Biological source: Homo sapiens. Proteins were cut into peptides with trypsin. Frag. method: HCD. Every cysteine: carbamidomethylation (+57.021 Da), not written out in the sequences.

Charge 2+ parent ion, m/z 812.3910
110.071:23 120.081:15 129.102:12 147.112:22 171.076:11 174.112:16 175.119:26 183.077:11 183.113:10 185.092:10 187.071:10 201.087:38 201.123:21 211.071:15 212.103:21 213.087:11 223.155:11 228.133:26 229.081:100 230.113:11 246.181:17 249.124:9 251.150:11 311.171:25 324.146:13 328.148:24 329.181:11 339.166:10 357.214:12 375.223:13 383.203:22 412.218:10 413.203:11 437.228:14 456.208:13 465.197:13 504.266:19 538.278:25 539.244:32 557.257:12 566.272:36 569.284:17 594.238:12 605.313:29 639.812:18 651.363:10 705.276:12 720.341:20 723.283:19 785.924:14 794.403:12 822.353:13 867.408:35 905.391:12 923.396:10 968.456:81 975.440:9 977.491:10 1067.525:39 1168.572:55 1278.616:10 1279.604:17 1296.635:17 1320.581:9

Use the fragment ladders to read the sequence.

The 2+ precursor ion, m/z 812.3910, has neutral mass 1622.767 Da.

Stepping through the y ions from the C-terminus, beginning from water plus a proton (19.018):
y1 147.112: +128.094 = K
y2 246.181: +99.069 = V
y3 375.223: +129.042 = E
y4 504.266: +129.043 = E
y5 605.313: +101.047 = T
y6 720.341: +115.028 = D
y7 867.408: +147.067 = F
y8 968.456: +101.048 = T
y9 1067.525: +99.069 = V
y10 1168.572: +101.047 = T
y11 1296.635: +128.063 = Q
Subtract the last y ion from the whole peptide (MH+): 327.14 = a gap (residues unknown)

In the b series, reading runs from the N-terminus and begins at a proton (1.007):
b2 229.081: +228.074 = possibly M + P, or N + N (order not shown)
b3 328.148: +99.067 = V
b4 456.208: +128.060 = Q
b5 557.257: +101.049 = T

Together the steps give <gap 228.074>VQTVTFDTEEVK, with each open stretch written as its mass.

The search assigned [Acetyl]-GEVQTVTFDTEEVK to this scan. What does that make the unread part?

Gap 228.074 -> [Acetyl]-GE (228.075)
Calculated mass 1622.768 Da; observed 1622.767 Da.

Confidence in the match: confident, 99%
Fragment assignments: {"immonium F": 120.081, "y1-H2O": 129.102, "y1": 147.112, "int TV-H2O": 183.113, "a2": 201.087, "int TV": 201.123, "b2-H2O": 211.071, "int QT-H2O": 212.103, "int VQ": 228.133, "b2": 229.081, "int QT": 230.113, "y2": 246.181, "int TF": 249.124, "int VQT-H2O": 311.171, "b3": 328.148, "int VQT": 329.181, "y3-H2O": 357.214, "y3": 375.223, "b4": 456.208, "int TFDT": 465.197, "y4": 504.266, "b5-H2O": 539.244, "b5": 557.257, "y5": 605.313, "y11-H2O^2+": 639.812, "y6": 720.341, "y7": 867.408, "y8": 968.456, "y9": 1067.525, "y10": 1168.572, "y11-H2O": 1278.616, "y11-NH3": 1279.604, "y11": 1296.635}